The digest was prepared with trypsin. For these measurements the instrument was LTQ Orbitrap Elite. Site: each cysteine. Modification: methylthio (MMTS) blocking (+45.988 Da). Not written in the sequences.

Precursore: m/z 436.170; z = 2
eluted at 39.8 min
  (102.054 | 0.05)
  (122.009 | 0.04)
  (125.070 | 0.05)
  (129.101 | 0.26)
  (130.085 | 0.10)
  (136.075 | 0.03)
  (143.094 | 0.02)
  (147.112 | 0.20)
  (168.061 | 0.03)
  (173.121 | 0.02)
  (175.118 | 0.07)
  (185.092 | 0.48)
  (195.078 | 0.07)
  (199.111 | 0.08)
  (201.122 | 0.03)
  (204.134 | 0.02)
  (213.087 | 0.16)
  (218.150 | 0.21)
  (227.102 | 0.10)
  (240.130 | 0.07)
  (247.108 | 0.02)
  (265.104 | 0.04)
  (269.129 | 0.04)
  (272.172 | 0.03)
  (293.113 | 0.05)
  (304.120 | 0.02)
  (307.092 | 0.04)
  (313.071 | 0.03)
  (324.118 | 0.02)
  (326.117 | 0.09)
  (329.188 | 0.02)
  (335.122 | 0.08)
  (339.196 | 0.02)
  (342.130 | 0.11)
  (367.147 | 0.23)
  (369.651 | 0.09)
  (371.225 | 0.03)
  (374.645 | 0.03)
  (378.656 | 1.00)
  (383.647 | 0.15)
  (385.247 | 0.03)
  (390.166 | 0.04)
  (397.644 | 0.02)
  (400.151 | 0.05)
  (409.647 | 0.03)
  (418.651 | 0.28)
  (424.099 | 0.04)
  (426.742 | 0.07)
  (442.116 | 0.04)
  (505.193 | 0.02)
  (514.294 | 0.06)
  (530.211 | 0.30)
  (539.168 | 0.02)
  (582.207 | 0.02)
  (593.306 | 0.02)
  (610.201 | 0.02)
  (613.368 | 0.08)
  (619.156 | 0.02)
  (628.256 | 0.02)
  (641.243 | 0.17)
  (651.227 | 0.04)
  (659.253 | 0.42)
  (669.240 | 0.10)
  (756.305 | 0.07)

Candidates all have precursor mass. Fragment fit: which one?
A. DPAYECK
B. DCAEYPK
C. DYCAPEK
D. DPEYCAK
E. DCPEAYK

The answer is D.

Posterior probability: 0.99
Fragment annotation:
147.112  y1 +K
218.150  y2 +A
367.147  y3 +C
530.211  y4 +Y
659.253  y5 +E
756.305  y6 +P
378.656  y6²⁺
213.087  b2 +DP
342.130  b3 +E
505.193  b4 +Y
129.101  y1-H2O
130.085  y1-NH3
201.122  y2-NH3
641.243  y5-H2O
369.651  y6-H2O²⁺
195.078  b2-H2O
324.118  b3-H2O
185.092  a2
227.102  internal-PE
293.113  internal-EY
390.166  internal-PEY
610.201  internal-PEYCA
102.054  Imm-E
136.075  Imm-Y